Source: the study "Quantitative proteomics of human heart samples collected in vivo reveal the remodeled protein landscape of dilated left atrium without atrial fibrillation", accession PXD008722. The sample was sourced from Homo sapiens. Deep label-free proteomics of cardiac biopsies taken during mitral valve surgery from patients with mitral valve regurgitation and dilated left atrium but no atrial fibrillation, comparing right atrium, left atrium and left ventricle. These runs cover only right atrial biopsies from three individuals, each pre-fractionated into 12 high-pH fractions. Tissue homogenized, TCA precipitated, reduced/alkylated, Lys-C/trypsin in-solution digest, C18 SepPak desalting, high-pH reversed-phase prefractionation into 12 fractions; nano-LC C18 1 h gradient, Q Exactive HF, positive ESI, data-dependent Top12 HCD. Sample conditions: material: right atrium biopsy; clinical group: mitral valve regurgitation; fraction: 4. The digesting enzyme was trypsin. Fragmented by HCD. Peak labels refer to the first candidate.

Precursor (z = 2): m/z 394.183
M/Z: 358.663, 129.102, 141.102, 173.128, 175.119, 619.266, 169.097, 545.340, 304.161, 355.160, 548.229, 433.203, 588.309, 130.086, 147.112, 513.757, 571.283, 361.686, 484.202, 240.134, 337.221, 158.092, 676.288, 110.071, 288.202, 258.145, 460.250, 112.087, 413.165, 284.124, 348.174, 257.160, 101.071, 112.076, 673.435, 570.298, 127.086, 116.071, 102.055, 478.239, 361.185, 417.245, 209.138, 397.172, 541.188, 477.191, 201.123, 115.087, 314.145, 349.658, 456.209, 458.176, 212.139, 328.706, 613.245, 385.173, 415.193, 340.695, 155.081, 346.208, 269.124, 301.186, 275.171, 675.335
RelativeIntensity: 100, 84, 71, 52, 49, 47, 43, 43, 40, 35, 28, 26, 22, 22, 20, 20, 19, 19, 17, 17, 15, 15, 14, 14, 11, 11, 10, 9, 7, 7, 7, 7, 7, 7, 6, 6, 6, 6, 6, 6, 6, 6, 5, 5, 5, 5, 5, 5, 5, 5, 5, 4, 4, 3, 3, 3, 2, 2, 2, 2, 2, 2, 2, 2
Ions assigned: 175.119 is y1 +R, 304.161 is y2 +E, 433.203 is y3 +E, 284.124 is b3 +EPG, 355.160 is b4 +A, 484.202 is b5 +E, 613.245 is b6 +E, 158.092 is y1-17, 415.193 is y3-18, 102.055 is a1, 456.209 is a5, 385.173 is prec-18^2+, 112.087 is imm R-17
Plausible peptides:
1. EPGAEER, tentative
2. APGQ(deam)EER, speculative
Observed mass: 786.351 Da